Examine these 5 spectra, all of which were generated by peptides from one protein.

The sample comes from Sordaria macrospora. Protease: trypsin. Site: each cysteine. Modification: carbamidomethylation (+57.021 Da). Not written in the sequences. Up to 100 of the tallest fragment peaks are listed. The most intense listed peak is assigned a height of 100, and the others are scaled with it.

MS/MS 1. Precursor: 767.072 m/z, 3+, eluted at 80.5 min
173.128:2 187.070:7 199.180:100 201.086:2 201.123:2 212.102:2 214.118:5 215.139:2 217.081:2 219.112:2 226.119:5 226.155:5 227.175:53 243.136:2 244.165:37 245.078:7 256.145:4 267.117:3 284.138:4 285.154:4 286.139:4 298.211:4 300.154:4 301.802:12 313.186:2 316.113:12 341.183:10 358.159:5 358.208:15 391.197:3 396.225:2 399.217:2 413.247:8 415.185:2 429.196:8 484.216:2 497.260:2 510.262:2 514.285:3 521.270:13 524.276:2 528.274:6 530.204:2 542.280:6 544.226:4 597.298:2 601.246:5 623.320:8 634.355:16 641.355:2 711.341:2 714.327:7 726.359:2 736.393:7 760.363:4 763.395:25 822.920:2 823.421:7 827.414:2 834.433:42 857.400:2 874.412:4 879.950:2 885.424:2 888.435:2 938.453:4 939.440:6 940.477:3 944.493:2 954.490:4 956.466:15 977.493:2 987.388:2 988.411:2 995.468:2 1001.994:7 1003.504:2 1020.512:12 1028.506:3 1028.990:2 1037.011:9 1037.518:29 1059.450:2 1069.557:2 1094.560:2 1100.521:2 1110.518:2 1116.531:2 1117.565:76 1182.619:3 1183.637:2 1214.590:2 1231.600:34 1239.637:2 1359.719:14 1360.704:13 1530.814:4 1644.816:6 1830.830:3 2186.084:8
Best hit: LLADEIDGIKNPWAELYNPK - secure
What each peak is:
| m/z | ion |
|---|---|
| 244.165 | y2 |
| 358.208 | y3 |
| 521.270 | y4 |
| 634.355 | y5 |
| 763.395 | y6 |
| 834.433 | y7 |
| 1020.512 | y8 |
| 1117.565 | y9 |
| 1231.600 | y10 |
| 1359.719 | y11 |
| 1644.816 | y14 |
| 822.920 | y14++ |
| 1037.011 | y18++ |
| 2186.084 | y19 |
| 227.175 | b2 |
| 298.211 | b3 |
| 542.280 | b5 |
| 827.414 | b8 |
| 1182.619 | b11 |
| 1028.506 | b18++ |
| 226.155 | y2-H2O |
| 341.183 | y3-NH3 |
| 1100.521 | y9-NH3 |
| 1214.590 | y10-NH3 |
| 524.276 | b5-H2O |
| 199.180 | a2 |
| 514.285 | a5 |
| 187.070 | int(AD) |
| 201.086 | int(AE) |
| 212.102 | int(NP) |
| 217.081 | int(DE-CO) |
| 245.078 | int(DE) |
| 256.145 | int(PW-CO) |
| 284.138 | int(PW) |
| 286.139 | int(IDG) |
| 300.154 | int(LAD) |
| 316.113 | int(ADE) |
| 358.159 | int(DEI) |
| 391.197 | int(LYN) |
| 413.247 | int(GIKN) |
| 429.196 | int(LADE) |
| 484.216 | int(PWAE) |
| 597.298 | int(PWAEL) |
| 760.363 | int(PWAELY) |

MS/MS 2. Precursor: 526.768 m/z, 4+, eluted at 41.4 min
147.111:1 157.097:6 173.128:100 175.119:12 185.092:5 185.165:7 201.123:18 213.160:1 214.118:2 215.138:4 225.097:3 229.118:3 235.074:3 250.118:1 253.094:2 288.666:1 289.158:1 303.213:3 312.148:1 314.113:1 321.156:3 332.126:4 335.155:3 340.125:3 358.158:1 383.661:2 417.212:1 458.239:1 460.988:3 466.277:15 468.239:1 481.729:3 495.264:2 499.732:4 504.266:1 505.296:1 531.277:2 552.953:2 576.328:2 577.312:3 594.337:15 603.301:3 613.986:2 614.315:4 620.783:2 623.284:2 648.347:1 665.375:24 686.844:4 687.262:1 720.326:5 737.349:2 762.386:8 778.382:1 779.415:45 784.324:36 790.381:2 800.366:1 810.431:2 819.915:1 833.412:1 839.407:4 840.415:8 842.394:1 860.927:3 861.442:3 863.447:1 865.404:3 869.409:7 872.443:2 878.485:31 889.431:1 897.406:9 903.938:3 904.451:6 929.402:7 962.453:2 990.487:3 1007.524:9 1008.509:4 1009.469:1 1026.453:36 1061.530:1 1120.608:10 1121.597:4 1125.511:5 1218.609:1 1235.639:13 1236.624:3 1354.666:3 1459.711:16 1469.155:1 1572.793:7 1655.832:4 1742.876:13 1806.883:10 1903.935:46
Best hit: SLPSM[+15.9949]LSHDLEVNAQYKR - secure
What each peak is:
| m/z | ion |
|---|---|
| 175.119 | y1 |
| 303.213 | y2 |
| 466.277 | y3 |
| 594.337 | y4 |
| 665.375 | y5 |
| 779.415 | y6 |
| 878.485 | y7 |
| 1007.524 | y8 |
| 504.266 | y8++ |
| 1120.608 | y9 |
| 1235.639 | y10 |
| 686.844 | y11++ |
| 458.239 | y11+++ |
| 1459.711 | y12 |
| 1572.793 | y13 |
| 1806.883 | y15 |
| 903.938 | y15++ |
| 1903.935 | y16 |
| 201.123 | b2 |
| 869.409 | b8 |
| 576.328 | y4-H2O |
| 577.312 | y4-NH3 |
| 289.158 | y4-NH3++ |
| 648.347 | y5-NH3 |
| 762.386 | y6-NH3 |
| 990.487 | y8-NH3 |
| 495.264 | y8-H2O++ |
| 1218.609 | y10-NH3 |
| 1742.876 | y15-CH4SO |
| 173.128 | a2 |
| 157.097 | int(PS-CO) |
| 185.092 | int(PS) |
| 214.118 | int(VN) |
| 225.097 | int(SH) |
| 229.118 | int(DL) |
| 235.074 | int(SM[+15.9949]) |
| 253.094 | int(HD) |
| 332.126 | int(PSM[+15.9949]) |
| 340.125 | int(SHD) |
| 358.158 | int(DLE) |

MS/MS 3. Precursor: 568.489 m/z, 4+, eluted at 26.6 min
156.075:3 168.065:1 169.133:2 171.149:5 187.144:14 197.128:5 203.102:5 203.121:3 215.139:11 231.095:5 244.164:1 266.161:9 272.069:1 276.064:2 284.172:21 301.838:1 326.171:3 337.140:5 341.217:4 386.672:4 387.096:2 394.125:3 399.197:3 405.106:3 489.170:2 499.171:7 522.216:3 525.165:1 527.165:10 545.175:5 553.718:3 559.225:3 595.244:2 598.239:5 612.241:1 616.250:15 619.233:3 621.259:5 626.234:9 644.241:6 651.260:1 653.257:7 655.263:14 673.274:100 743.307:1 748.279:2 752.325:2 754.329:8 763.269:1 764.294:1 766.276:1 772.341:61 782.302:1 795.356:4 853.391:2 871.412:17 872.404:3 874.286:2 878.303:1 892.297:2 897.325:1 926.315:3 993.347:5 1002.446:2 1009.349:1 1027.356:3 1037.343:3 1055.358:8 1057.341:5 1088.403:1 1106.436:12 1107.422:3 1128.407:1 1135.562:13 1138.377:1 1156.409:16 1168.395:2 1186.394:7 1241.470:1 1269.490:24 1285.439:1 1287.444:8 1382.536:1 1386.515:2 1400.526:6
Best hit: LTECDEKDDYMVVGGCDHK - secure
What each peak is:
| m/z | ion |
|---|---|
| 284.172 | y2 |
| 399.197 | y3 |
| 559.225 | y4 |
| 616.250 | y5 |
| 673.274 | y6 |
| 337.140 | y6++ |
| 772.341 | y7 |
| 386.672 | y7++ |
| 871.412 | y8 |
| 1002.446 | y9 |
| 215.139 | b2 |
| 619.233 | b5 |
| 748.279 | b6 |
| 1106.436 | b9 |
| 553.718 | b9++ |
| 1269.490 | b10 |
| 1400.526 | b11 |
| 266.161 | y2-H2O |
| 598.239 | y5-H2O |
| 655.263 | y6-H2O |
| 754.329 | y7-H2O |
| 853.391 | y8-H2O |
| 197.128 | b2-H2O |
| 326.171 | b3-H2O |
| 1088.403 | b9-H2O |
| 1382.536 | b11-H2O |
| 187.144 | a2 |
| 276.064 | int(CD) |
| 387.096 | int(ECD-H2O) |
| 394.125 | int(DDY) |
| 405.106 | int(ECD) |
| 522.216 | int(KDDY) |
| 525.165 | int(DDYM) |

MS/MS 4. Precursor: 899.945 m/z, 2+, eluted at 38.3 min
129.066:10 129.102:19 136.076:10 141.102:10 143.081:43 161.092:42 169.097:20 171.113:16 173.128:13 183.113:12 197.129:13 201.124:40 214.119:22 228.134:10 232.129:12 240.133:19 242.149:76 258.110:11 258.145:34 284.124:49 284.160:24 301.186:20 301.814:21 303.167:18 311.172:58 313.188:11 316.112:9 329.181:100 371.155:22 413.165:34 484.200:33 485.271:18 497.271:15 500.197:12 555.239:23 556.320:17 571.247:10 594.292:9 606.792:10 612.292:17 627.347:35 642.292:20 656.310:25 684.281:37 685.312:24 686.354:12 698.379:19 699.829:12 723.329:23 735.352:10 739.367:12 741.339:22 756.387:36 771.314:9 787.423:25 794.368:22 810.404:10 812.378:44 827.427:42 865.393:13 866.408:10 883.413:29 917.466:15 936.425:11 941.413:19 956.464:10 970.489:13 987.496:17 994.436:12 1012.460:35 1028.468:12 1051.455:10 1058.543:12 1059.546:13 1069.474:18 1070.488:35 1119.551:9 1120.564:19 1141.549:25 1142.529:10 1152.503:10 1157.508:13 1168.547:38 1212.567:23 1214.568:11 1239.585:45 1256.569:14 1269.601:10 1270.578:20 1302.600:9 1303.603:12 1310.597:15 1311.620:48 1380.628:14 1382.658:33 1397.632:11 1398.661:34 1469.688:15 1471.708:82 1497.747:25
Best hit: AGLSPADEAAEKEQVAAAA - secure
What each peak is:
| m/z | ion |
|---|---|
| 161.092 | y2 |
| 232.129 | y3 |
| 303.167 | y4 |
| 787.423 | y8 |
| 987.496 | y10 |
| 1058.543 | y11 |
| 594.292 | y12++ |
| 1302.600 | y13 |
| 129.066 | b2 |
| 242.149 | b3 |
| 329.181 | b4 |
| 497.271 | b6 |
| 612.292 | b7 |
| 741.339 | b8 |
| 812.378 | b9 |
| 883.413 | b10 |
| 1012.460 | b11 |
| 1269.601 | b13 |
| 1397.632 | b14 |
| 143.081 | y2-H2O |
| 214.119 | y3-H2O |
| 970.489 | y10-NH3 |
| 311.172 | b4-H2O |
| 723.329 | b8-H2O |
| 794.368 | b9-H2O |
| 865.393 | b10-H2O |
| 994.436 | b11-H2O |
| 1380.628 | b14-NH3 |
| 301.186 | a4 |
| 284.124 | int(PAD) |
| 313.188 | int(VAAA) |
| 316.112 | int(ADE) |
| 371.155 | int(SPAD) |
| 413.165 | int(PADE) |
| 484.200 | int(PADEA) |
| 485.271 | int(KEQV) |
| 555.239 | int(PADEAA) |
| 1059.546 | y11 iso1 |
| 1303.603 | y13 iso1 |
Likely also present: SLGEDM[+15.9949]TDADVDEM[+15.9949]IK (2+), giving b2 201.124, b3 258.145, y8 936.425, y9 1051.455, y10 1152.503

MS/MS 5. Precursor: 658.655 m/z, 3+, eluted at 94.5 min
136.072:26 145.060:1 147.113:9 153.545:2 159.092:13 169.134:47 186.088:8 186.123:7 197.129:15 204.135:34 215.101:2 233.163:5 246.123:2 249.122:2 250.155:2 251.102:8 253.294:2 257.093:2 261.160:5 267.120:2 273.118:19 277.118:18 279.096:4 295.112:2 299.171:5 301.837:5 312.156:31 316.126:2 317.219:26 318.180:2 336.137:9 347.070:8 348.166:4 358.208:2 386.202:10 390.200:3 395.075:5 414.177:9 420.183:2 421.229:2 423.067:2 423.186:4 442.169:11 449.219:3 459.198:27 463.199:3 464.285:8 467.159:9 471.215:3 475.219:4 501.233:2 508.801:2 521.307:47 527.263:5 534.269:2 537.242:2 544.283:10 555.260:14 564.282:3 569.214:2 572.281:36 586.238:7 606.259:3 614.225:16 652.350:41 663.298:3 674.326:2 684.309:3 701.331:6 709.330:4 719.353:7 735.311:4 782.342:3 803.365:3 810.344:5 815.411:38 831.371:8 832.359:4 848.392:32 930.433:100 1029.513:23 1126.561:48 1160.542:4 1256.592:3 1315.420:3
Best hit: WSGQIFEPVDYMGFIGK - secure
What each peak is:
| m/z | ion |
|---|---|
| 147.113 | y1 |
| 204.135 | y2 |
| 317.219 | y3 |
| 464.285 | y4 |
| 521.307 | y5 |
| 261.160 | y5++ |
| 652.350 | y6 |
| 815.411 | y7 |
| 930.433 | y8 |
| 1029.513 | y9 |
| 1126.561 | y10 |
| 459.198 | b4 |
| 572.281 | b5 |
| 719.353 | b6 |
| 848.392 | b7 |
| 186.123 | y2-H2O |
| 442.169 | b4-NH3 |
| 555.260 | b5-NH3 |
| 831.371 | b7-NH3 |
| 246.123 | a2 |
| 544.283 | a5 |
| 145.060 | int(SG) |
| 169.134 | int(PV-CO) |
| 186.088 | int(GQ) |
| 197.129 | int(PV) |
| 215.101 | int(VD) |
| 249.122 | int(FE-CO) |
| 251.102 | int(DY-CO) |
| 273.118 | int(SGQ) |
| 277.118 | int(FE) |
| 279.096 | int(DY) |
| 295.112 | int(YM) |
| 299.171 | int(GQI) |
| 312.156 | int(PVD) |
| 318.180 | int(GFI) |
| 336.137 | int(MGF) |
| 386.202 | int(SGQI) |
| 390.200 | int(IFE) |
| 449.219 | int(MGFI) |
| 467.159 | int(DYMG) |
| 475.219 | int(PVDY) |
| 606.259 | int(PVDYM) |
| 159.092 | imm W |

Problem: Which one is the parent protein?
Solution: Rieske domain-containing protein (SMACR_07575, A0A8S8ZZE5).

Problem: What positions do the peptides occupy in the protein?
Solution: LTECDEKDDYMVVGGCDHK (403-421), WSGQIFEPVDYMGFIGK (452-468), LLADEIDGIKNPWAELYNPK (495-514), SLPSMLSHDLEVNAQYKR (522-539), AGLSPADEAAEKEQVAAAA (623-641).

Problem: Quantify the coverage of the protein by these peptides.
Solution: covered=93; length=641 residues; coverage=15%